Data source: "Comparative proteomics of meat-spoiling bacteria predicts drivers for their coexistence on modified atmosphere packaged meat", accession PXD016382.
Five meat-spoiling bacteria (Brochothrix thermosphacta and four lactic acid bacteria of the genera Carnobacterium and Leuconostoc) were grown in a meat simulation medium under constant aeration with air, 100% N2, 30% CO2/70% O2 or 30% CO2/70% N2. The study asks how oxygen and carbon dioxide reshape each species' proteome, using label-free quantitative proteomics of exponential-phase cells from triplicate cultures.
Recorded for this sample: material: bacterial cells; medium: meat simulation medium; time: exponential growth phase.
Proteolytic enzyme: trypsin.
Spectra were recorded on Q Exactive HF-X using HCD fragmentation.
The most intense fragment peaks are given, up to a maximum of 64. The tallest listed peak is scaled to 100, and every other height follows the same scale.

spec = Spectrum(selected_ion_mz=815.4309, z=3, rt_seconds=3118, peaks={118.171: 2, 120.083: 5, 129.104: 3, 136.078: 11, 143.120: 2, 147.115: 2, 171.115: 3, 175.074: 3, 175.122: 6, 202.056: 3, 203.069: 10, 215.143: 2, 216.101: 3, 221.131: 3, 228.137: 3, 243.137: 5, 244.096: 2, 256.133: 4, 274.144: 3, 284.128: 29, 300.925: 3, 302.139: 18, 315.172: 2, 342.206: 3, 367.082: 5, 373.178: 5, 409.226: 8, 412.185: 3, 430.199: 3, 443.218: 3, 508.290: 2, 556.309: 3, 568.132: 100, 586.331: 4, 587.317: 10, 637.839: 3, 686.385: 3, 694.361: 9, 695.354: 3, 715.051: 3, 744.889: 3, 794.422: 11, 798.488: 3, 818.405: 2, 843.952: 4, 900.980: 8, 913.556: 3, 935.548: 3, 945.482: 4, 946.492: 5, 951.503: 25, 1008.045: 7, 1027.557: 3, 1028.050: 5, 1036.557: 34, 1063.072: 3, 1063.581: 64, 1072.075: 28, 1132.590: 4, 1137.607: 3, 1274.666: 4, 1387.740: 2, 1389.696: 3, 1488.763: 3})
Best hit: DSVAGLTNVVVDHSDKLAVDYAR [firm, 99%]
Mods: none
Chemical formula: C105H170N30O37
Error: +14.9 ppm
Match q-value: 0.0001
Protein match: Phosphopantetheine adenylyltransferase (coaD, A0A291C119)
Location: 58-80
Measured neutral mass: 2443.271 Da
Residues the ladder does not order: D1-S2, S14-D15, K16-L17, A18-D20, Y21-A22
Labelled peaks: 136.078: Y immonium | 143.120: internal VA-CO | 171.115: internal VA | 175.074: a2 | 175.122: y1 | 203.069: b2 | 215.143: internal LT | 216.101: internal TN | 228.137: internal VAG | 274.144: a3 | 284.128: b3-H2O | 302.139: b3 | 315.172: internal TNV | 373.178: b4 | 409.226: y3 | 412.185: b5-H2O | 430.199: b5 | 637.839: y11++ | 694.361: y6 | 695.354: y12++ | 715.051: y20+++ | 744.889: y13++ | 794.422: y14++ | 843.952: y15++ | 900.980: y16++ | 935.548: y8 | 951.503: y17++ | 1008.045: y18++ | 1027.557: y19-H2O++ | 1028.050: y19-NH3++ | 1036.557: y19++ | 1063.072: y20-H2O++ | 1072.075: y20++ | 1137.607: y10 | 1274.666: y11 | 1389.696: y12 | 1488.763: y13